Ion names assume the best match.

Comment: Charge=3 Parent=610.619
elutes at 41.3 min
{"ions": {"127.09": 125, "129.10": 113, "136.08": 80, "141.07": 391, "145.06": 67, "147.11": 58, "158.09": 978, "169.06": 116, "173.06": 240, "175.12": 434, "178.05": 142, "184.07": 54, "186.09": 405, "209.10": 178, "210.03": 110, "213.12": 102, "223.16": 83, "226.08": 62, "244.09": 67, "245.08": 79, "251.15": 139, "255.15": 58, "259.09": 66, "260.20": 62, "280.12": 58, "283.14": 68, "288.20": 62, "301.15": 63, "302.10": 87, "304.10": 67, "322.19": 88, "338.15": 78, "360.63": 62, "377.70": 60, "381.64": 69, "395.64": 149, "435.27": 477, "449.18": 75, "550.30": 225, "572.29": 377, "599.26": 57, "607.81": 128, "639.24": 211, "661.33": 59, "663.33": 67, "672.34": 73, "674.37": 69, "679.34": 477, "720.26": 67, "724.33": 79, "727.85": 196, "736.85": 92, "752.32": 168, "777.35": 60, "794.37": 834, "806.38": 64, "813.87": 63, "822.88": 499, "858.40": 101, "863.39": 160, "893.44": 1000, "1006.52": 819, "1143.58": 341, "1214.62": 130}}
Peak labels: 145.06 GD-CO internal; 158.09 a2; 169.06 b2-NH3; 173.06 GD internal; 175.12 y1; 186.09 b2; 209.10 AH internal; 223.16 HL-CO internal; 226.08 b3-NH3; 244.09 AGD internal; 245.08 DE internal; 251.15 HL internal; 259.09 EE internal; 288.20 y2; 302.10 GDE internal; 322.19 AHL internal; 338.15 EAH internal; 435.27 y3; 550.30 y4; 572.29 y9 2+; 607.81 y10 2+; 661.33 y5-H2O; 663.33 y11-H2O 2+; 672.34 y11 2+; 679.34 y5; 727.85 y12-H2O 2+; 736.85 y12 2+; 777.35 y6-NH3; 794.37 y6; 813.87 y14-H2O 2+; 822.88 y14 2+; 858.40 y15 2+; 893.44 y7; 1006.52 y8; 1143.58 y9; 1214.62 y10
Match: NAGDEEAHLVDEDFLR (secure, 99%)
Elemental formula: C77H116N22O30 | Bonds covered: 14 of 15 | Source protein: Lysine--tRNA ligase (lysU, A0A0S4KX03) | Observed mass: 1828.835 Da | Order not shown by the fragments: G3-D4

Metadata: Origin (species): Candidatus Nitrospira inopinata. The protease used was trypsin. Instrument and fragmentation method: Q Exactive HF, HCD.